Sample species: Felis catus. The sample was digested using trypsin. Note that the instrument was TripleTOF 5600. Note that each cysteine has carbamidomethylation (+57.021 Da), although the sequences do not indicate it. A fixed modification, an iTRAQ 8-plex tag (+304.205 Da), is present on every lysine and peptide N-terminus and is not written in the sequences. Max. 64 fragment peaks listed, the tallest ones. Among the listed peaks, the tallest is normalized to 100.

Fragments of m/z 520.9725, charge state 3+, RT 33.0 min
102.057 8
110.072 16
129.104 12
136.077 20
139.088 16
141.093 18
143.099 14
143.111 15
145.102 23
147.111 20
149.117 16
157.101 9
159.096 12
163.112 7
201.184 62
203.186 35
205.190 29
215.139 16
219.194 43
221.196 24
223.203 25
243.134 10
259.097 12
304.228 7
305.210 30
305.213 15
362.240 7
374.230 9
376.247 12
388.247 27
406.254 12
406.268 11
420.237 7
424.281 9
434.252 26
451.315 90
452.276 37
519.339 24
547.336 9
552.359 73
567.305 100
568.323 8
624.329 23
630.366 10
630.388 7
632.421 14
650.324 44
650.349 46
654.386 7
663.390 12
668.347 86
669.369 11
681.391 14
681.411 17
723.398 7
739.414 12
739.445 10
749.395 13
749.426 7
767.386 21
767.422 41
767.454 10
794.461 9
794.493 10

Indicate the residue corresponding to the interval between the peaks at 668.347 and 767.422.
The spacing of 99.075 matches valine (V), whose residue mass is 99.068.

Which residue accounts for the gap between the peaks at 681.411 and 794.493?
Peak-to-peak difference 113.082; matches leucine or isoleucine (L/I), residue mass 113.084.

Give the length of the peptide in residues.
8 residues.

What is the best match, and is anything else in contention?
#1 FDTVLETK: 99%

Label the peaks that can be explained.
305.210  whole tag
424.281  a1
451.315  y1
452.276  b1
552.359  y2
567.305  b2
650.349  b3-H2O
663.390  y3-H2O
668.347  b3
681.411  y3
749.426  b4-H2O
767.422  b4
794.493  y4

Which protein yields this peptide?
Lysosomal alpha-mannosidase (MAN2B1, O46432), residues 731 to 738.

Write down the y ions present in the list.
y1, y2, y3 and y4.

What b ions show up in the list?
b1, b2, b3 and b4.